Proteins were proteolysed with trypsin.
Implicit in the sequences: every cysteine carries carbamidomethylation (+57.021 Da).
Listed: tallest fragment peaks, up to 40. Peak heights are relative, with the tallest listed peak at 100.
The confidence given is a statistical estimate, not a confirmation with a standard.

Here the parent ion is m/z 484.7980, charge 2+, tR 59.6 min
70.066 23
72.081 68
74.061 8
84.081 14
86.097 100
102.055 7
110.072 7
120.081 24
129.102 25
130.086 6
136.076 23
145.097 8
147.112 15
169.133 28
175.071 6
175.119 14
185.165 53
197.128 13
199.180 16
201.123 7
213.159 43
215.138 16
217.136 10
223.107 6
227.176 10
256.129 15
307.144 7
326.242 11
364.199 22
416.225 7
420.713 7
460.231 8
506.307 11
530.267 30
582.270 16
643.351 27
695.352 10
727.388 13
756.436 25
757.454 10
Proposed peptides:
- VLLLNGSPR [98%]
Modifications: none
Chemical formula: C43H77N13O12
Theoretical neutral mass: 967.5815 Da
Explained intensity: 55%
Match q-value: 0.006
Neutral mass: 967.581 Da
Explained peaks: imm L/I at 86.097, imm V at 72.081, a2 at 185.165, b2 at 213.159, y5 at 530.267, y6 at 643.351, y7 at 756.436, imm P at 70.066, internal LL-CO at 199.180, y1 at 175.119, b3 at 326.242, internal LL at 227.176, y4 at 416.225